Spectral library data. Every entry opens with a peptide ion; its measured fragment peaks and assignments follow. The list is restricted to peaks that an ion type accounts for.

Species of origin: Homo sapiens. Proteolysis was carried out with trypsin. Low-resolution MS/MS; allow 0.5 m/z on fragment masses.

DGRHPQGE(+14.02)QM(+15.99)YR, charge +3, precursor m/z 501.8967
  175.1 [4] y1
  298.3 [11] b8^3
  329.5 [7] b3
  346.3 [15] b6^2
  449.3 [22] b4-NH3
  463.9 [50] y11^3
  466.4 [97] b4
  519.8 [100] y8^2
  588.7 [5] y9^2
  613.2 [4] y4
  748.6 [4] b7
  756.5 [7] y5
  813.4 [38] y6
  941.7 [4] y7
Probability correct: 90%